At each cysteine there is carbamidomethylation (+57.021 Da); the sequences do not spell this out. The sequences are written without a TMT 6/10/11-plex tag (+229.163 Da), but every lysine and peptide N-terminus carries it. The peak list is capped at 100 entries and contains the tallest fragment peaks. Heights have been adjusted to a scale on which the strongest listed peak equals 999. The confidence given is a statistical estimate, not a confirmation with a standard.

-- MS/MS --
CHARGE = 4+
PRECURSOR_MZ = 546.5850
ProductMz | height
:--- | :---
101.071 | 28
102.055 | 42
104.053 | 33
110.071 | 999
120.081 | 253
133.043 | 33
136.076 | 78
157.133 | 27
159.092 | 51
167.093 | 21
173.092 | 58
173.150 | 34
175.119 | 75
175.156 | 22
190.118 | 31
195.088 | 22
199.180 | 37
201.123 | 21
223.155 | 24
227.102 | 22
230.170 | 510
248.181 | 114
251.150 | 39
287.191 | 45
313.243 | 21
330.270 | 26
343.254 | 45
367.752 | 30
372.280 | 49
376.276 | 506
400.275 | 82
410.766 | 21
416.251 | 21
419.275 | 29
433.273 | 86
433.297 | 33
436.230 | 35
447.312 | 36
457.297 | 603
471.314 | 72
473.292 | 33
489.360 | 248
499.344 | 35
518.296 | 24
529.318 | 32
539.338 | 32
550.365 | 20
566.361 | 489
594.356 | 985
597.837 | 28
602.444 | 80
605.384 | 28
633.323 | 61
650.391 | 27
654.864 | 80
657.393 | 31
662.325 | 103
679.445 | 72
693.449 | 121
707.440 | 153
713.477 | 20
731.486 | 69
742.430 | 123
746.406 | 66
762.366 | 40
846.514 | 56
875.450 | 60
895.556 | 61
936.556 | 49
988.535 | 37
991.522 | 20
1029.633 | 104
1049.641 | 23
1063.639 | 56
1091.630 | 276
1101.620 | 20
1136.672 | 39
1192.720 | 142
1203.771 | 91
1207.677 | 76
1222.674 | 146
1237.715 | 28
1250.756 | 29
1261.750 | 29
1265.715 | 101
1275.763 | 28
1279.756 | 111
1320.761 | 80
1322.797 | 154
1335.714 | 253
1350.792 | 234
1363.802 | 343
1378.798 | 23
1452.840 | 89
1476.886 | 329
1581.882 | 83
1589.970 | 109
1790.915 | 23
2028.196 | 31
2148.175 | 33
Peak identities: y1 +K = 376.276; y2 +L = 489.360; y3 +L = 602.444; y4 +E = 731.486; y5 +D = 846.514; y6 +K = 1203.771; y7 +C = 1363.802; y8 +L = 1476.886; y9 +L = 1589.970; b1 +G = 287.191; b2 +I = 400.275; b3 +G = 457.297; b4 +H = 594.356; b5 +L = 707.440; b6^2 +L = 410.766; b9 +CKD = 1452.840; b10 +E = 1581.882; y4-H2O = 713.477; a2 = 372.280; a4 = 566.361; a5 = 679.445; int GH-CO = 167.093; int GH = 195.088; int HL-CO = 223.155; int HL = 251.150; int KD = 473.292; int CK = 518.296; int CKD = 633.323; int LCKD = 746.406; int CKDE = 762.366; immonium E = 102.055; immonium H = 110.071; immonium C(cam) = 133.043; tag ion = 230.170
Candidate: GIGHLLCKDELLK
Confidence in the match: 0.99
Competing matches: none close
Modifications: only the fixed ones; Calculated mass: 2182.3116 Da; Error: -0.3 ppm; Cleavages seen: 12 of 12; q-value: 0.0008; Order taken from the database: none

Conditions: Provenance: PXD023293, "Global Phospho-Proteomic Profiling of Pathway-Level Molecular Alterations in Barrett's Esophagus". Biological source: Homo sapiens. The sample: material: esophageal biopsy; multiplexed: Barrett's esophagus, paired adjacent normal and non-Barrett's control biopsies. Cleaved with trypsin. The mass spectrometer was Q Exactive HF-X. Fragment m/z values are singly charged equivalents where a charge could be assigned, and as recorded otherwise.